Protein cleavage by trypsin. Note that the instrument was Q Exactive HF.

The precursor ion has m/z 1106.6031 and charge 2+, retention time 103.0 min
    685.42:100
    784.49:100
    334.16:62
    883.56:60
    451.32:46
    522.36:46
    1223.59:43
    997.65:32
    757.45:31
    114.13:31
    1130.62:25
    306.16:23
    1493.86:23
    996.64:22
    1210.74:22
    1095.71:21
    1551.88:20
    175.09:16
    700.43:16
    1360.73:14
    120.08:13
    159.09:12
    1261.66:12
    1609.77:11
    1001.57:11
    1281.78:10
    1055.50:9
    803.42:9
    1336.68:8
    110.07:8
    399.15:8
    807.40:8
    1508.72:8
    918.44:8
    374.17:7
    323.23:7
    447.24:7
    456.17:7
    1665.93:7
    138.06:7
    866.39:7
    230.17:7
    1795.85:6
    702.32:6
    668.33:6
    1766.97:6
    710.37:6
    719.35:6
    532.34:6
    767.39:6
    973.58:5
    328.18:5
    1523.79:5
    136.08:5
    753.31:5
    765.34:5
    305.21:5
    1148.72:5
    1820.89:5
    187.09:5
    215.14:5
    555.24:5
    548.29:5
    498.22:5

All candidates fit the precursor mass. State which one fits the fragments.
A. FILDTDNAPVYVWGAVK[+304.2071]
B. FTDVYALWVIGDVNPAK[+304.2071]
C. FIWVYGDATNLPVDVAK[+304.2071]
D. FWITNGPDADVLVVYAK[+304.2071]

Answer: D
Looking at matched b and y ions, we get 1 for A, 2 for B, 3 for C and 14 for D.

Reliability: 0.99
Matched peaks:
- 120.08: Imm-F
- 136.08: Imm-Y
- 159.09: Imm-W
- 215.14: int IT
- 305.21: intact tag
- 306.16: a2+
- 334.16: b2+
- 399.15: int PDAD
- 447.24: b3+
- 451.32: y1+
- 498.22: int PDADV
- 522.36: y2+
- 548.29: b4+
- 685.42: y3+
- 702.32: b6-NH3+
- 719.35: b6+
- 784.49: y4+
- 883.56: y5+
- 996.64: y6+
- 1095.71: y7+
- 1210.74: y8+
- 1281.78: y9+
- 1493.86: y11+